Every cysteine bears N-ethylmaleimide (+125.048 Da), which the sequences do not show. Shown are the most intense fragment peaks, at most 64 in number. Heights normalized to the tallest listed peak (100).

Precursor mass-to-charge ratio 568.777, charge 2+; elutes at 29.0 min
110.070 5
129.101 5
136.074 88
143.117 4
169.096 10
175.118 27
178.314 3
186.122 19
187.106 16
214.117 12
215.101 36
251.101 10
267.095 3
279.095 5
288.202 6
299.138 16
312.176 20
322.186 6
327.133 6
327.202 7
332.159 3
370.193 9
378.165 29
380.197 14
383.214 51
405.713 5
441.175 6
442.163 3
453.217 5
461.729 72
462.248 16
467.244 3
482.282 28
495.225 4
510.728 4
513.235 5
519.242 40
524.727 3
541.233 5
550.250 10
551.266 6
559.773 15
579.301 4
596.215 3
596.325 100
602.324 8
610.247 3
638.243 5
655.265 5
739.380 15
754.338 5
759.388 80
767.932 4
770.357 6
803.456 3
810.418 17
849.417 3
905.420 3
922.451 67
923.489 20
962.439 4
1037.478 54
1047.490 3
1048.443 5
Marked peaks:
imm(H)	110.070
imm(Y)	136.074
y1	175.118
a2	187.106
b2	215.101
int. DY-CO	251.101
int. DY	279.095
int. YY-CO	299.138
y2	312.176
int. YY	327.133
b3	378.165
y6++	380.197
y3	383.214
int. YYN	441.175
int. DYY	442.163
y7-NH3++	453.217
y7++	461.729
y4	482.282
y8-NH3++	510.728
a4	513.235
y8++	519.242
b4	541.233
p-H2O++	559.773
y5-NH3	579.301
y5	596.325
b5-NH3	638.243
b5	655.265
b6	754.338
y6	759.388
y7-NH3	905.420
y7	922.451
b8	962.439
y8	1037.478
Candidate sequences:
1) VDYYNVAHR [99%]
Molecular formula: C51H73N15O15; Monoisotopic mass: 1135.5411 Da; Share of listed intensity explained: 79%; Bond coverage: 8 of 8; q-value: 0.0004; Precursor neutral mass: 1135.539 Da
Probable co-eluting peptide: NVLAHANEIR (2+, m/z 568.81): b2 214.117, y2 288.202, b3 327.202, y5 602.324, y6 739.380, y7 810.418, b8 849.417

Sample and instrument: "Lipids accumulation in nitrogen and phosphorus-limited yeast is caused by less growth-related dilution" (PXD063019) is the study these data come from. Species listed for the study: Yarrowia lipolytica and Rhodotorula toruloides. Conditions of this sample: strain: IFO0880; material: cells; method: label-free data-dependent acquisition, Orbitrap Fusion Lumos. Proteins were subjected to digestion with trypsin. Fragmentation type: HCD.